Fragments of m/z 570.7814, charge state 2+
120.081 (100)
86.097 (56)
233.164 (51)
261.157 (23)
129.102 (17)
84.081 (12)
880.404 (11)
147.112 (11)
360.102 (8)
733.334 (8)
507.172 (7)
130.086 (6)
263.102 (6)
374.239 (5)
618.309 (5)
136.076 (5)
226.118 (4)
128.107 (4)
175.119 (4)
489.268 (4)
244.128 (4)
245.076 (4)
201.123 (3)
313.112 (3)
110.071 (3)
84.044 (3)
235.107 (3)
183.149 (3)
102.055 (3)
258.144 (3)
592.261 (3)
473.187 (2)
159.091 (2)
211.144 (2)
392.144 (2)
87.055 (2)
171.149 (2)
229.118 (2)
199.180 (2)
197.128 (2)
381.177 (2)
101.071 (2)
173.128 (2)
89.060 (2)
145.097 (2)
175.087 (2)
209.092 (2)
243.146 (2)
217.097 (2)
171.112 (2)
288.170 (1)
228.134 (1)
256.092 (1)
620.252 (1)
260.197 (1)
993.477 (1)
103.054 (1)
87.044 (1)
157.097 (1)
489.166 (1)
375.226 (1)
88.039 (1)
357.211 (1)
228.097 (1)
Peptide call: FLFDEDLNK (confidence 99%)
PTMs: none
Calculated monoisotopic mass: 1139.5499 Da
Explained intensity: 84%
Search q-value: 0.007
Species: Saccharomyces cerevisiae
Neutral mass: 1139.548 Da
Annotated peaks:
y_1: 147.112
y_3: 374.239
y_4: 489.268
y_5: 618.309
y_6: 733.334
y_8: 993.477
b_2: 261.157
b_7: 880.404
y_1-H2O: 129.102
y_1-NH3: 130.086
y_2-NH3: 244.128
y_3-NH3: 357.211
b_2-H2O: 243.146
a_2: 233.164
int DL-CO: 201.123
int LN: 228.134
int DL: 229.118
int FD-CO: 235.107
int DE: 245.076
int FD: 263.102
int DED: 360.102
int FDE: 392.144
int DEDL: 473.187
int FDED: 507.172
imm(E-H2O): 84.044
imm(K-NH3): 84.081
imm(L/I): 86.097
imm(N): 87.055
imm(D): 88.039
imm(E): 102.055
imm(F): 120.081

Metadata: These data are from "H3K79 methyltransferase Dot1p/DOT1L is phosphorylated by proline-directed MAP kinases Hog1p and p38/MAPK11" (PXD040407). Taxon: Saccharomyces cerevisiae. The study maps sites on the H3K79 methyltransferase Dot1p that are phosphorylated by the MAP kinase Hog1p, using in vitro kinase assays with dead-kinase controls (Hog1p-K52R, Hog1p-D144A) to rule out co-purified kinases. This entry holds one run: Dot1p purified from a yeast hog1 slt2 double-knockout strain. Conditions of this sample: material: purified Dot1p protein (gel band). Digestion protease: trypsin. The experiment used Q Exactive HF as its mass spectrometer.